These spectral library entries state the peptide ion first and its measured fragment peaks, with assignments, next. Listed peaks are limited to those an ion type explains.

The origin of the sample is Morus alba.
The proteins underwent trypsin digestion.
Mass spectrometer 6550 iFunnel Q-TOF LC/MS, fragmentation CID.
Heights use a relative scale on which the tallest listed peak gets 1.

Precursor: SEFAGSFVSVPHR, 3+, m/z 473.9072
60.043; 0.11 "immonium S"
70.065; 0.08 "immonium P"
72.080; 0.87 "immonium V"
120.080; 1.00 "immonium F"
175.116; 0.26 "y1"
189.086; 0.74 "a2"
217.080; 0.85 "b2"
219.111; 0.15 "int(FA)"
364.150; 0.19 "b3"
409.229; 0.69 "y3"
468.235; 0.10 "precursor-17^3"
508.294; 0.21 "y4"
520.267; 0.09 "y10-17^2"
528.776; 0.12 "y10^2"
595.331; 0.41 "y5"
602.318; 0.20 "y11^2"
694.398; 0.14 "y6"
Confidence in the match: 99%

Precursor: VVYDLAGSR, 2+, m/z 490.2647
72.081; 0.46 "immonium V"
86.096; 0.15 "immonium L/I"
136.075; 0.26 "immonium Y"
137.077; 0.08 "immonium Y+i"
171.150; 0.51 "a2"
199.142; 0.80 "b2"
279.097; 0.13 "int(YD)"
319.170; 0.26 "y3"
378.163; 0.06 "int(VYD)"
390.211; 0.13 "y4"
391.190; 0.11 "y7^2"
477.231; 0.09 "b4"
503.293; 0.18 "y5"
618.317; 0.11 "y6"
643.348; 0.08 "b6-18"
781.383; 1.00 "y7"
880.456; 0.10 "y8"
Confidence in the match: 99%

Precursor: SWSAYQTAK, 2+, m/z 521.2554
60.045; 0.32 "a1"
246.123; 1.00 "a2"
274.118; 0.27 "b2"
319.194; 0.11 "y3"
343.139; 0.20 "b3-18"
375.688; 0.12 "y7-18^2"
414.175; 0.19 "b4-18"
447.247; 0.13 "y4"
477.732; 0.14 "y8^2"
512.253; 0.24 "precursor-18^2"
577.234; 0.11 "b5-18"
610.317; 0.11 "y5"
681.346; 0.16 "y6"
723.288; 0.09 "b6"
768.384; 0.96 "y7"
Confidence in the match: 99%